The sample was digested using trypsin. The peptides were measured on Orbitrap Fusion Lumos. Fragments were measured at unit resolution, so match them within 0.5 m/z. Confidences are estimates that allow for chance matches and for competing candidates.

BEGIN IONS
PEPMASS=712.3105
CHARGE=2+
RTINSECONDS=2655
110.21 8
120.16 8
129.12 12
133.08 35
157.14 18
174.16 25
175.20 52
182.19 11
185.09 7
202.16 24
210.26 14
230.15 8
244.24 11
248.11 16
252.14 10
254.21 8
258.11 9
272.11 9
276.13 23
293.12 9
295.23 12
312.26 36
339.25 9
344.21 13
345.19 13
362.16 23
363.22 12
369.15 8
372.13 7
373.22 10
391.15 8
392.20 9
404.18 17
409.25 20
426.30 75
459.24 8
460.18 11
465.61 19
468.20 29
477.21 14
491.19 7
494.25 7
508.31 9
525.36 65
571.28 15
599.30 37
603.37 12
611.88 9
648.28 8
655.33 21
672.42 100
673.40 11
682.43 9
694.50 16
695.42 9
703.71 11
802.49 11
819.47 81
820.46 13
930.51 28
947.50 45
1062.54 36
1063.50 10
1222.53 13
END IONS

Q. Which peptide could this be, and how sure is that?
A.
- NSC(cam)DQFFVNHR, 0.99

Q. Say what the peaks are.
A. immonium H = 110.21, immonium F = 120.16, y1-H2O = 157.14, a2 = 174.16, y1 = 175.20, b2-NH3 = 185.09, b2 = 202.16, y2-NH3 = 295.23, y2 = 312.26, b3-H2O = 344.21, b3-NH3 = 345.19, b3 = 362.16, y3-NH3 = 409.25, y3 = 426.30, b4-H2O = 459.24, b4-NH3 = 460.18, b4 = 477.21, y4-NH3 = 508.31, y4 = 525.36, y9²⁺ = 611.88, y10²⁺ or y5-NH3 = 655.33, y5 = 672.42, y5+i = 673.40, y6-NH3 = 802.49, y6 = 819.47, y6+i = 820.46, y7-NH3 = 930.51, y7 = 947.50, y8 = 1062.54, y8+i = 1063.50, y9 = 1222.53

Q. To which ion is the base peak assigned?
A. Assignment for m/z 672.42: y5, i.e. the last 5 residues (FVNHR), charge 1+.